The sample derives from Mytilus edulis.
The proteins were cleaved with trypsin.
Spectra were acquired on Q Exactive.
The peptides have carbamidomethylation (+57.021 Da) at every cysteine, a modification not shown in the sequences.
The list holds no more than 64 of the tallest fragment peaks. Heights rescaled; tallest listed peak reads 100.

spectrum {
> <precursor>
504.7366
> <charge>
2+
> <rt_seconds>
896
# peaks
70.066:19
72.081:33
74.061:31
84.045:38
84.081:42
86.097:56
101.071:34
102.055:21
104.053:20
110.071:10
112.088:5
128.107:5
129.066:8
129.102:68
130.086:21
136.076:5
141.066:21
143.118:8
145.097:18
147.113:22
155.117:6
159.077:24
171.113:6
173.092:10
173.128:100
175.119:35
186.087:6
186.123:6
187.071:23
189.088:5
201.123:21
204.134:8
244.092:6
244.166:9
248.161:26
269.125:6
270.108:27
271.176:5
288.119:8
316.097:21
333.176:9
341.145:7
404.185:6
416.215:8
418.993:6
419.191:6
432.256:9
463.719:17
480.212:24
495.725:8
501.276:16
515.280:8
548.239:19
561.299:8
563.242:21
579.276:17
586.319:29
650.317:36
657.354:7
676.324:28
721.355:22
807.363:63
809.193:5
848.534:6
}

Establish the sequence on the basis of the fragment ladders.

The precursor sits at m/z 504.7366 with charge 2+, so the neutral mass is 1007.459 Da.

Here is the y series, read from the C-terminus and starting from water plus a proton (19.018):
y1 147.113: +128.095 = K
y2 204.134: +57.021 = G
y3 333.176: +129.042 = E
y4 480.212: +147.036 = M(+15.99)
y5 579.276: +99.064 = V
y6 650.317: +71.041 = A
y7 721.355: +71.038 = A
Difference between MH+ and the last y ion: 287.11 = a gap consistent with T + W

b series, read from the N-terminus, starting from a proton (1.007):
b ion 187.071: +186.064 = a gap consistent with W, or A + D, or E + G
b ion 288.119: +101.048 = T

So far the sequence reads (186.064 Da)TAAVM[Oxidation]EGK, with masses in place of the unread parts.

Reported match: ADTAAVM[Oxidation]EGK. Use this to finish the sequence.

186.064: AD, 186.064 by calculation
Calculated mass 1007.459 Da; observed 1007.459 Da.

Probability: 99%
Annotated peaks: 72.081 (imm. V) | 74.061 (imm. T) | 84.045 (imm. E-H2O) | 84.081 (imm. K-NH3) | 102.055 (imm. E) | 104.053 (imm. M) | 129.102 (y(1)-H2O+) | 130.086 (y(1)-NH3+) | 147.113 (y(1)+) | 159.077 (a(2)+) | 186.123 (y(2)-H2O+) | 187.071 (b(2)+) | 204.134 (y(2)+) | 270.108 (b(3)-H2O+) | 288.119 (b(3)+) | 333.176 (y(3)+) | 341.145 (b(4)-H2O+) | 416.215 (y(4)-CH4SO+) | 480.212 (y(4)+) | 515.280 (y(5)-CH4SO+) | 579.276 (y(5)+) | 586.319 (y(6)-CH4SO+) | 650.317 (y(6)+) | 657.354 (y(7)-CH4SO+) | 721.355 (y(7)+)